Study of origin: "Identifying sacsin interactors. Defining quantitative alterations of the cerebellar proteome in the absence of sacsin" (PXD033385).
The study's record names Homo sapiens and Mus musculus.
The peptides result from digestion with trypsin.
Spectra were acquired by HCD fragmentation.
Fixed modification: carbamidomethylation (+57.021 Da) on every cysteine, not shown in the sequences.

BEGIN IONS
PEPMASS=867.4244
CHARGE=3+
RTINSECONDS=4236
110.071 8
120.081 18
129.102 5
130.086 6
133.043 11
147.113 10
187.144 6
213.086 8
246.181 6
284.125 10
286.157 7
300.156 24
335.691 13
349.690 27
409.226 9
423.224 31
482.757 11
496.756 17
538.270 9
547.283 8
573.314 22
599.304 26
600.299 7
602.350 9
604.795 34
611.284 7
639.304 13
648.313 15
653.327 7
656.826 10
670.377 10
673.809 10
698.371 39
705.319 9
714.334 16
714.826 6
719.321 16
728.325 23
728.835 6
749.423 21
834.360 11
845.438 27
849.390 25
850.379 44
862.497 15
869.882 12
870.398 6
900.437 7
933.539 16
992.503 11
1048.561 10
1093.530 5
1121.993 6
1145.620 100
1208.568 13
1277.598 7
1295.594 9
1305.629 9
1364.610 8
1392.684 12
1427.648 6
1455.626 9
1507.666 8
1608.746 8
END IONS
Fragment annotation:
y1+ +K 147.113
y2+ +V 246.181
y5+ +NEL 602.350
y6+ +F 749.423
y7+ +L 862.497
y8+ +A 933.539
y9+ +D 1048.561
y10+ +P 1145.620
y10++ 573.314
y11+ +C 1305.629
y11++ 653.327
y12+ +S 1392.684
y14+ +TD 1608.746
b5+ 599.304
b5++ 300.156
b6+ +V 698.371
b6++ 349.690
b7+ +F 845.438
b7++ 423.224
b8+ +F 992.503
b8++ 496.756
b9++ +T 547.283
b10+ +D 1208.568
b10++ 604.795
b11+ +S 1295.594
b11++ 648.313
b12+ +C 1455.626
b12++ 728.325
b14++ +PD 834.360
b15++ +A 869.882
y1-H2O+ 129.102
y1-NH3+ 130.086
b9-H2O++ 538.270
b11-H2O+ 1277.598
b11-H2O++ 639.304
b12-H2O++ 719.321
a6+ 670.377
a12+ 1427.648
int PD 213.086
int PDA 284.125
immonium H 110.071
immonium F 120.081
immonium C(cam) 133.043
Best candidate: YRAAHVFFTDSCPDALFNELVK
Confidence: 99%
Chemical formula: C119H174N30O34S
Share of listed intensity explained: 76%
Cleavages seen: 15 of 21
From protein: Syntaxin-binding protein 1 (STXBP1, P61764)
Protein positions: 99-120
Species: Homo sapiens
Precursor neutral mass: 2599.251 Da
Order not shown by the fragments: Y1-H5, N18-L20